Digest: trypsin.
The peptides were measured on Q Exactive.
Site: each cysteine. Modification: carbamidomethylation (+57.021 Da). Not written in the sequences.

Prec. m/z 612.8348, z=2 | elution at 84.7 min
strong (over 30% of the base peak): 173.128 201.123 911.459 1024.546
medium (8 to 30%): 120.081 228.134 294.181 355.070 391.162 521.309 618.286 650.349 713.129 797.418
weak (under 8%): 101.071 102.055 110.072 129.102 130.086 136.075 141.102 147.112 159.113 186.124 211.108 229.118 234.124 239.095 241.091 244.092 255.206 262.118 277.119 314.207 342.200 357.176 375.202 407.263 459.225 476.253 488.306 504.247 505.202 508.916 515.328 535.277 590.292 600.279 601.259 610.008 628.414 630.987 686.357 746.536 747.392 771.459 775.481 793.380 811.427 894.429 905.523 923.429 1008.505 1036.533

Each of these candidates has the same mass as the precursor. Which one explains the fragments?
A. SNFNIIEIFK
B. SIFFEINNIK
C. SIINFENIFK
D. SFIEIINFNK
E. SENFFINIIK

Option: C; peptide: SIINFENIFK. The number of matched b and y ions is 3 for A, 3 for B, 10 for C, 1 for D and 1 for E.

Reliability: confident
Fragment annotation:
m/z 102.055: immonium E
m/z 120.081: immonium F
m/z 129.102: y1-H2O
m/z 130.086: y1-NH3
m/z 147.112: y1
m/z 173.128: a2
m/z 201.123: b2
m/z 228.134: internal IN
m/z 234.124: internal NF-CO
m/z 244.092: internal EN
m/z 262.118: internal NF
m/z 277.119: internal FE
m/z 294.181: y2
m/z 314.207: b3
m/z 357.176: internal ENI
m/z 375.202: internal INF
m/z 391.162: internal NFE
m/z 407.263: y3
m/z 504.247: internal INFE
m/z 505.202: internal NFEN
m/z 521.309: y4
m/z 650.349: y5
m/z 797.418: y6
m/z 894.429: y7-NH3
m/z 911.459: y7
m/z 1024.546: y8